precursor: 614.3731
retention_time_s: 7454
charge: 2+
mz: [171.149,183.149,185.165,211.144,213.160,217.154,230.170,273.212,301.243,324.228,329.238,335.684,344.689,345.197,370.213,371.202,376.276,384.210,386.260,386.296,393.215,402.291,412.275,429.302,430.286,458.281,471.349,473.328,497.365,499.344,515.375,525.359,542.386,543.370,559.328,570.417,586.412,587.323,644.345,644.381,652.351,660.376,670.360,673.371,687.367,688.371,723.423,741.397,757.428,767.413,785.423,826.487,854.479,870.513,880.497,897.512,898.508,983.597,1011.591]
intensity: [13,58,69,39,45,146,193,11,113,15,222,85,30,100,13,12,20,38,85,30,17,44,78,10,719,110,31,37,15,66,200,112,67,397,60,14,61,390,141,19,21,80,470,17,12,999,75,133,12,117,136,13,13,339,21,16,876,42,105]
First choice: (tmt)-DLETPIIVV, confident
Molecular formula: C54[13C]4H99N10[15N]O17 | Theoretical neutral mass: 1226.7325 Da | Matched intensity: 69% | Bonds covered: 7 of 8 | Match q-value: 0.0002 | From protein: Villin-1 (Vil1, Q62468) | Protein positions: 690-698 | Measured neutral mass: 1226.732 Da | Residues the ladder does not order: none
Fragment annotation: b4 688.371; b6 898.508; a2 430.286; b4-H2O 670.360; b3 587.323; a6 870.513; cleaved tag 230.170; y2 217.154; b5 785.423; b5-H2O 767.413; b2 458.281; b7 1011.591; b1 345.197; a4 660.376; internal IV-CO 185.165; a3 559.328; internal PI-CO 183.149; internal IV 213.160; a7 983.597; internal PI 211.144; b6-H2O 880.497; internal PII 324.228; a5 757.428

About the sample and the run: The biological material was derived from Mus musculus. Conditions of this sample: material: jejunal tissue. The enzyme used for digestion was trypsin. The peptide ions were fragmented by HCD; the mass spectrometer was Orbitrap Fusion Lumos.